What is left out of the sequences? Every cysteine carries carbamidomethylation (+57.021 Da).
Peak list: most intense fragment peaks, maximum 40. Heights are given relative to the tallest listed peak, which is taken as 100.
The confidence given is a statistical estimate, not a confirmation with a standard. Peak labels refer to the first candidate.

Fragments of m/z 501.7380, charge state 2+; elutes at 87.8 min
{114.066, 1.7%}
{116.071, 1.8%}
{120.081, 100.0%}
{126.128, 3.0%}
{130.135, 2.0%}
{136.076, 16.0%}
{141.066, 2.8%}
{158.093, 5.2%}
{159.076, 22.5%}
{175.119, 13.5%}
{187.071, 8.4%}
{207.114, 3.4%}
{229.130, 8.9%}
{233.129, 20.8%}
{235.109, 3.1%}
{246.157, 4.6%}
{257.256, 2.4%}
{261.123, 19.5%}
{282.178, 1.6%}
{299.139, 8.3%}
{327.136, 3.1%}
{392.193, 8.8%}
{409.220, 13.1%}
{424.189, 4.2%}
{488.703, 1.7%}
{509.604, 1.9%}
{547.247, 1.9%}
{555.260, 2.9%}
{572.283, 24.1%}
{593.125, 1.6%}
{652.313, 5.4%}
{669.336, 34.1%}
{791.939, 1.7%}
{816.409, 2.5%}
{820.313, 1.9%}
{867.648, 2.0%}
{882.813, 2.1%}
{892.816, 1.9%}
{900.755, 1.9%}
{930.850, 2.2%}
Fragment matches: 175.12 is y1; 246.16 is y2; 409.22 is y3; 572.28 is y4; 669.34 is y5; 816.41 is y6; 187.07 is b2; 158.09 is y1-NH3; 229.13 is y2-NH3; 392.19 is y3-NH3; 555.26 is y4-NH3; 652.31 is y5-NH3; 159.08 is a2; 207.11 is int(YA-CO); 233.13 is int(PY-CO); 235.11 is int(YA); 261.12 is int(PY); 299.14 is int(YY-CO); 327.14 is int(YY); 424.19 is int(PYY); 120.08 is immonium F; 136.08 is immonium Y
Putative peptide: DAFPYYAR
Match probability: 99%
Matched intensity: 90% | From protein: Uncharacterized protein (MGAL_10B067178, A0A8B6BNE8) | Residues: 368-375 | Organism: Mytilus galloprovincialis | Measured neutral mass: 1001.461 Da | Residues the ladder does not order: D1-A2

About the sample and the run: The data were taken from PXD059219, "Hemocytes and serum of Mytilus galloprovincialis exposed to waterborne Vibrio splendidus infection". Taxon: Mytilus galloprovincialis. Proteolytic enzyme: trypsin. The instrument in this experiment was LTQ Orbitrap Elite.